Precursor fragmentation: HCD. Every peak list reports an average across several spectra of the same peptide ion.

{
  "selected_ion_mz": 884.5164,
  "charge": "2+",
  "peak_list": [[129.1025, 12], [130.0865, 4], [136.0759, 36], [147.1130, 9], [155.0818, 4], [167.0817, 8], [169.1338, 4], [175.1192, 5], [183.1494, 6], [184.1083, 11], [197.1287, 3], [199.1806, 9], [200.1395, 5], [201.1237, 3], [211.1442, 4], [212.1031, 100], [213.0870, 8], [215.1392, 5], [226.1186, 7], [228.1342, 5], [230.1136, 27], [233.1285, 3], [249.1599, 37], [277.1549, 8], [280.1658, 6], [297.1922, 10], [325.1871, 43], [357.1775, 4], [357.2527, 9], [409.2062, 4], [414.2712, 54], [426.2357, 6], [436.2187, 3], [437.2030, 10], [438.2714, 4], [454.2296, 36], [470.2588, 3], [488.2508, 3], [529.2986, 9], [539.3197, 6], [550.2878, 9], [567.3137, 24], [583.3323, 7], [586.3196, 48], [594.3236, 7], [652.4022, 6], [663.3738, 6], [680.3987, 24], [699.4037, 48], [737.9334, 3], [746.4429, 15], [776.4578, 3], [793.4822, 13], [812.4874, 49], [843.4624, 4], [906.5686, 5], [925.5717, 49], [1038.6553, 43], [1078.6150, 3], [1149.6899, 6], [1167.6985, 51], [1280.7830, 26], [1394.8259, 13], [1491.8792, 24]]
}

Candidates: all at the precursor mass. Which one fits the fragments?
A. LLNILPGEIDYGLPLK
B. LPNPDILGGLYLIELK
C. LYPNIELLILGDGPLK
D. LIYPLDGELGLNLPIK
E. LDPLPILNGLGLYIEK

C
Ion types: b and y; matched: 3 for A, 3 for B, 17 for C, 2 for D and 1 for E.

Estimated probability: 0.99
Ions assigned: y1 +K = 147.1130 | y3 +PL = 357.2527 | y4 +G = 414.2712 | y5 +D = 529.2986 | y6 +G = 586.3196 | y7 +L = 699.4037 | y8 +I = 812.4874 | y9 +L = 925.5717 | y10 +L = 1038.6553 | y11 +E = 1167.6985 | y12 +I = 1280.7830 | y13 +N = 1394.8259 | y14 +P = 1491.8792 | y14 2+ = 746.4429 | b2 +LY = 277.1549 | b4 +PN = 488.2508 | b7 +IEL = 843.4624 | y1-H2O = 129.1025 | y1-NH3 = 130.0865 | y11-H2O = 1149.6899 | y14-NH3 2+ = 737.9334 | a2 = 249.1599 | int. GP = 155.0818 | int. PL-CO = 183.1494 | int. PN-CO = 184.1083 | int. NI-CO = 200.1395 | int. PL = 211.1442 | int. PN = 212.1031 | int. NI = 228.1342 | int. PNI = 325.1871 | int. NIE = 357.1775 | int. PNIE = 454.2296 | int. NIEL = 470.2588 | int. PNIEL = 567.3137 | int. PNIELL = 680.3987 | immonium Y = 136.0759